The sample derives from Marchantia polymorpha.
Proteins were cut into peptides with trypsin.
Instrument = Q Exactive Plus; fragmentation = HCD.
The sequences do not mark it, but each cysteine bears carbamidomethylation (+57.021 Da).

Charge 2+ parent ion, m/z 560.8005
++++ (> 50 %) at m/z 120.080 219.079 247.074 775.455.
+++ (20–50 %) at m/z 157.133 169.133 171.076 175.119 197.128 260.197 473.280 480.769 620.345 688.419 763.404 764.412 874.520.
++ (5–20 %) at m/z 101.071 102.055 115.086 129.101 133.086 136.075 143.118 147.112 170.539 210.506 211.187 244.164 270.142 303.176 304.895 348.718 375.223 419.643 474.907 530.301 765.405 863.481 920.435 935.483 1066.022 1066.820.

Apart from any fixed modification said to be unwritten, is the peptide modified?
Negative.

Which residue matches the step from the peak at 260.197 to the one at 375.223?
The step is 115.026; aspartate (D) has residue mass 115.027 and matches it.

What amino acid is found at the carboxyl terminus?
The residue is lysine (K).

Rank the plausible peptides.
DMVSSLLDLK
How sure: 0.99

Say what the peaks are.
ion	m/z
y1	147.112
y2	260.197
y3	375.223
y6	688.419
y7	775.455
y8	874.520
b2	247.074
y1-H2O	129.101
a2	219.079

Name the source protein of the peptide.
Cullin-4 (Mp_1g07340, A0AAF6AMI5), residues 411 to 420; number of other genes with the same peptide: 1.